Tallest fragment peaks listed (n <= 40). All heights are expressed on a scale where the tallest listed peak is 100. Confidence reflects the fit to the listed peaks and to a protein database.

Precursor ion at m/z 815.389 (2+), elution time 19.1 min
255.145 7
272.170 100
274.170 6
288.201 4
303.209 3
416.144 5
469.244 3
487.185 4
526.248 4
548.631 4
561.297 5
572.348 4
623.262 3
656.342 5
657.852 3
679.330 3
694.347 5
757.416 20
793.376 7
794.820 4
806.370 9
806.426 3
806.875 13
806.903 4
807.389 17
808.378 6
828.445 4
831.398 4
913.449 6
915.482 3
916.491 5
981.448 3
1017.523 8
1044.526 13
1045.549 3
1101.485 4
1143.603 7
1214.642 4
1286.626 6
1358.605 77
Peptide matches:
1) [Acetyl]-M[Oxidation]EPAVESAPVGAQASK: 99%
Modified residues: acetylation on the N-terminus and oxidation on M1; Chemical formula: C68H112N18O26S; Bond coverage: 8 of 15; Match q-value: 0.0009; Measured neutral mass: 1628.763 Da; Residues whose order the peaks leave open: M1-E2, P9-V10, G11-K16
Peak identities:
757.416	y8
806.875	prec-NH3 2+
1044.526	y11
806.370	prec-H2O 2+
1143.603	y12
656.342	y14 2+
416.144	b3
561.297	y6
1214.642	y13
487.185	b4
828.445	y9
915.482	y10

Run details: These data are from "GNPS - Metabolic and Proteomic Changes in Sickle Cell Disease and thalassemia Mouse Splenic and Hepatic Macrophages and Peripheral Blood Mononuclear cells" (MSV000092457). The biological material was derived from Mus musculus. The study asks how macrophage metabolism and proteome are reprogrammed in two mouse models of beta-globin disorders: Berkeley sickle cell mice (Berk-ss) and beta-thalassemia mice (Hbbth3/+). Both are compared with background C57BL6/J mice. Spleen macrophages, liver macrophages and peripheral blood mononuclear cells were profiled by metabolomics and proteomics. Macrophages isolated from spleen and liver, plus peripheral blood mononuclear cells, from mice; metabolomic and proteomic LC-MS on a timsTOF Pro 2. Sample conditions: material: spleen macrophages; health: beta-thalassemia; genotype: Hbbth3/+ (heterozygous beta1/beta2 globin deletion). Digest: trypsin. The instrument used was timsTOF Pro 2.